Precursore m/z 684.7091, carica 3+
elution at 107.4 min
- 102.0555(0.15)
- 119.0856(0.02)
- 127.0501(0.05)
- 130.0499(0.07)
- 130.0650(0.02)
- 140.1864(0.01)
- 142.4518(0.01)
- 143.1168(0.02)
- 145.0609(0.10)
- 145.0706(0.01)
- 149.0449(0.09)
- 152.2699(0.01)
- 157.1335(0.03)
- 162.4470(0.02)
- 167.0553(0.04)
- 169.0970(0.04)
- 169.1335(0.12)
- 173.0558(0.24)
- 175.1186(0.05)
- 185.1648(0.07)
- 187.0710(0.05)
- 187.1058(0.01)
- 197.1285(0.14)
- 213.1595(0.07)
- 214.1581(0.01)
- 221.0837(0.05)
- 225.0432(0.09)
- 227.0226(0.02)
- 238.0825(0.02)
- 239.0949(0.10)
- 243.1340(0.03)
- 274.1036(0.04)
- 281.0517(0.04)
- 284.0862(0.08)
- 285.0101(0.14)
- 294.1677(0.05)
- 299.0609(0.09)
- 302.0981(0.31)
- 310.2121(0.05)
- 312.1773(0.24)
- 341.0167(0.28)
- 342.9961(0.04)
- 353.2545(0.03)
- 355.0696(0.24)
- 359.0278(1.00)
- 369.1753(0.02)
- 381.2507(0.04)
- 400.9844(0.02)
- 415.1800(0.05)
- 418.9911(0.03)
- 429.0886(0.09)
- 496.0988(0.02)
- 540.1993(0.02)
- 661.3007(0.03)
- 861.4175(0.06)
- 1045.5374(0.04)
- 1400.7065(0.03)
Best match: DGEIVIAPVLALSLSFDHR
Confidence: 90%
Modified residues: none; Elemental formula: C93H150N24O28; Matched intensity: 32%; Bonds covered: 8 of 18; Stretches of unproven order: D1-G2, V5-L10, A11-L12, S13-L14, S15-D17
Annotated peaks: 175.1186 y1; 312.1773 y2; 661.3007 y5; 861.4175 y7; 1045.5374 y9; 173.0558 b2; 302.0981 b3; 415.1800 b4; 294.1677 y2-H2O; 284.0862 b3-H2O; 145.0609 a2; 274.1036 a3; 310.2121 internal PVL; 381.2507 internal VIAP; 102.0555 immonium E

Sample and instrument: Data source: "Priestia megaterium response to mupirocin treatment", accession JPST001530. Sample from Priestia megaterium NBRC 15308 = ATCC 14581. Sample details: strain: NBRC 15308 (ATCC 14581). Digest: trypsin. The data come from Q Exactive.